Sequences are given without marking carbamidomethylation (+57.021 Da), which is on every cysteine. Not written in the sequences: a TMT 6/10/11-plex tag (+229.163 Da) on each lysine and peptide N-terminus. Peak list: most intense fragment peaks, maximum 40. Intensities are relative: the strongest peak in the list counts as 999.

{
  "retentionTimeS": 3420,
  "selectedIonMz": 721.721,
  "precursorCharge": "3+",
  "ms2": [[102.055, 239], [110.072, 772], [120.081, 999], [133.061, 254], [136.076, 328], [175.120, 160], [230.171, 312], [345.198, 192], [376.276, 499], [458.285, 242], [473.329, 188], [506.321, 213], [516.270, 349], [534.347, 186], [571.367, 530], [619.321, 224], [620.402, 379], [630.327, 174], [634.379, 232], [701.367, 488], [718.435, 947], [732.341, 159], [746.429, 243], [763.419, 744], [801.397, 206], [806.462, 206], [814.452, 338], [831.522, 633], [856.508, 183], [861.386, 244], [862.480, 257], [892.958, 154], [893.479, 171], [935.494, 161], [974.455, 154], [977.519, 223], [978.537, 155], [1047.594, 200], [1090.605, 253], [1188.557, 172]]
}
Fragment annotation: y1+ +R (175.120), y4+ +GHF (516.270), y6+ +TD (732.341), y7+ +E (861.386), y8+ +L (974.455), y10+ +DV (1188.557), b2+ +YL (506.321), b3+ +Q (634.379), b4+ +E (763.419), b5+ +V (862.480), b7+ +ID (1090.605), imm E (102.055), imm H (110.072), imm F (120.081), imm Y (136.076), whole tag (230.171)
Possible identities:
1) YLQEVIDVLETDGHFR	90%
Chemical formula: C95[13C]4H152N23[15N]O30 | Intensity explained: 44% | Backbone bonds with an ion: 11 of 15 | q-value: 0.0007 | From protein: Nucleobindin-1 (NUCB1, Q02818) | Taxon: Homo sapiens | Neutral mass: 2162.141 Da | Stretches of unproven order: Y1-L2, T11-D12, G13-F15

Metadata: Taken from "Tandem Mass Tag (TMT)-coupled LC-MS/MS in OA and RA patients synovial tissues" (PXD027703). The material is from Homo sapiens. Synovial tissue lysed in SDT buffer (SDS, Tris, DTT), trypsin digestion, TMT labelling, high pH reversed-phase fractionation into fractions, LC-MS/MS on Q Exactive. Experimental condition: run type: fraction series; material: synovial tissue; mixed groups: rheumatoid arthritis pools and osteoarthritis pools; extract: high pH reversed-phase peptide fraction. Protease used: trypsin. Fragment spectra were generated by HCD and measured on Q Exactive.